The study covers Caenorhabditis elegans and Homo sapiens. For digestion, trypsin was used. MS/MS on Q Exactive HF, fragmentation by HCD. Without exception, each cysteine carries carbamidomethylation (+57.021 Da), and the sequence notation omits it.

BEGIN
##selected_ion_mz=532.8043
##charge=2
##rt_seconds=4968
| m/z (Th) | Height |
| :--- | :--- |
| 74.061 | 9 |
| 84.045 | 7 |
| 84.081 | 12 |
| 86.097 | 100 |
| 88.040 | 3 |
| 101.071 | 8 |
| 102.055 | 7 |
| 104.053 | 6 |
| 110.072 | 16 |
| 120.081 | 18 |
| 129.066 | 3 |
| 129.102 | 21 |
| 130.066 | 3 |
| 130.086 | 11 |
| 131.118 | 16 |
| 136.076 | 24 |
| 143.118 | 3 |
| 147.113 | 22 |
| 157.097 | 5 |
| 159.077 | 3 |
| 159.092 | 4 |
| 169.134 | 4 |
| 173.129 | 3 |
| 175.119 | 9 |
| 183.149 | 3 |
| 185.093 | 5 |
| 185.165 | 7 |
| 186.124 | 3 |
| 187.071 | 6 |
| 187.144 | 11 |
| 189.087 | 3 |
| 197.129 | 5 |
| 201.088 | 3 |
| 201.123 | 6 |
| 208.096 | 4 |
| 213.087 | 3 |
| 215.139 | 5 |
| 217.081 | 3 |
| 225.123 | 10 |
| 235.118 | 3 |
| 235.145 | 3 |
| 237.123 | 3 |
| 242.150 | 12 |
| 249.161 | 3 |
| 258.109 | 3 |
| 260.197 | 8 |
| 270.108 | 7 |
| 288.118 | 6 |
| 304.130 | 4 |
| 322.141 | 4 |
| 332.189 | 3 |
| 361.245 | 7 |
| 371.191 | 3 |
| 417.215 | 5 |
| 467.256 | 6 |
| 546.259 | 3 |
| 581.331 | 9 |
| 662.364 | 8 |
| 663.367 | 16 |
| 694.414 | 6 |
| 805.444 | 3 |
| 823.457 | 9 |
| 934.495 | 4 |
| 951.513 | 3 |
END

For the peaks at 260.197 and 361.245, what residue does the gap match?
The distance between the peaks is 101.048, which fits the residue mass of threonine (T), 101.048.

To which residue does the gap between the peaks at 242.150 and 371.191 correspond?
The gap equals 129.041 and corresponds to glutamate (E), which has a residue mass of 129.043.

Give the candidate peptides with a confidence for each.
IQELGYTLK
P(correct): 99%
Other candidates: none in contention

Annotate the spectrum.
y1+: 147.113
y2+: 260.197
y3+: 361.245
y5+: 581.331
y6+: 694.414
y7+: 823.457
y8+: 951.513
b2+: 242.150
b3+: 371.191
y1-H2O+: 129.102
y1-NH3+: 130.086
y7-H2O+: 805.444
y8-NH3+: 934.495
b2-NH3+: 225.123
internal TL-CO: 187.144
internal TL-H2O: 197.129
internal TL: 215.139
internal QE: 258.109
internal GYT-H2O: 304.130
internal GYT: 322.141
imm(T): 74.061
imm(E-H2O): 84.045
imm(K-NH3): 84.081
imm(L/I): 86.097
imm(Q): 101.071
imm(E): 102.055
imm(Y): 136.076

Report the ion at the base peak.
m/z 86.097 is assigned as imm(L/I), that is, the immonium ion of leucine or isoleucine.

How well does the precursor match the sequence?
Compared with the calculated m/z (532.8030), the error amounts to +2.5 ppm.

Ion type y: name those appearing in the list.
y1, y2, y3, y5, y6, y7 and y8.